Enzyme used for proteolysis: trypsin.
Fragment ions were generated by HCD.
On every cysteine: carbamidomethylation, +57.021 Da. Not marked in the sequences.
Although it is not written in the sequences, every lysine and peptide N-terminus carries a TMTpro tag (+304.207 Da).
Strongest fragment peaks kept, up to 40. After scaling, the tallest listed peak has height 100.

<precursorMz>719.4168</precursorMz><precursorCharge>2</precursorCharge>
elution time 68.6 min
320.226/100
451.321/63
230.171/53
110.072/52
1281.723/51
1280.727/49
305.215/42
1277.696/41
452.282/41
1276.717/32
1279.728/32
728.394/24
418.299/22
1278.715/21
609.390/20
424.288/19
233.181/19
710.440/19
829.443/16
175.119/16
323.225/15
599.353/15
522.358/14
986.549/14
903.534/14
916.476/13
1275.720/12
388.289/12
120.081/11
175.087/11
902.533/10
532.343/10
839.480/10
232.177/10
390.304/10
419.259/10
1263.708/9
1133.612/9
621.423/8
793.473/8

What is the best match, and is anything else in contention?
* FFETSAK - high, 99%

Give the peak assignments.
immonium F (120.08) | cleaved tag (305.22) | a_1 (424.29) | y_1 (451.32) | b_1 (452.28) | y_2 (522.36) | b_2 (599.35) | y_3 (609.39) | y_4 (710.44) | b_3 (728.39) | b_4 (829.44) | y_5 (839.48) | b_5 (916.48) | y_6 (986.55)

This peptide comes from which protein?
Ras-related protein Rab-10 (RAB10, P61026, Homo sapiens), residues 148 to 154; it is shared, with other genes numbering 2.

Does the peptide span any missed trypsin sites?
There are none.

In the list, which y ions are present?
y1, y2, y3, y4, y5 and y6.